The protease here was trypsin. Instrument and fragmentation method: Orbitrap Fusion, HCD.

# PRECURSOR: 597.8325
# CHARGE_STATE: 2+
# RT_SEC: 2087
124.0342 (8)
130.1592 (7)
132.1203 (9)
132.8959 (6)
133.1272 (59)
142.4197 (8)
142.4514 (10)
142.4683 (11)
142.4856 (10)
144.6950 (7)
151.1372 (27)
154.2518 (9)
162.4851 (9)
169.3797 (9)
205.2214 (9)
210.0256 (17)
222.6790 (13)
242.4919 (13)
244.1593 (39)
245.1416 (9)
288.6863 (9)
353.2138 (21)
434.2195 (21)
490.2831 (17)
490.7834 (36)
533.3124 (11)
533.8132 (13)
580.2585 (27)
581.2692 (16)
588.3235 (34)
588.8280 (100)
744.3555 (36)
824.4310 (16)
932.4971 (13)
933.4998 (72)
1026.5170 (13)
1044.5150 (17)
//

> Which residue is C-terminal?
K, that is, lysine.

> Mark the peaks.
133.1272 (y1-H2O); 151.1372 (y1); 244.1593 (b2-H2O); 245.1416 (b2-NH3); 353.2138 (y3); 533.3124 (y9^2+); 533.8132 (y9^2+ iso1); 580.2585 (y5-NH3); 588.8280 (p-H2O^2+); 744.3555 (y6); 824.4310 (b7-H2O); 933.4998 (y8); 1026.5170 (b9-H2O); 1044.5150 (b9)

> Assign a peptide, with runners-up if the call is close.
1) EK(+4.03)GK(+4.03)FEDMAK(+4.03) | 99%

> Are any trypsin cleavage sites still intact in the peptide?
No missed sites.

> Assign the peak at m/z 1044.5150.
The peak at m/z 1044.5150 is the ion b9, which here means the first 9 residues (EKGKFEDMA), charge 1+.

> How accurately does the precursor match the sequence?
m/z (calc) = 597.8325; error = +0.1 ppm.

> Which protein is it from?
High mobility group protein B1 (HMGB1, P09429), residues 56 to 65 (shared; other genes: 2).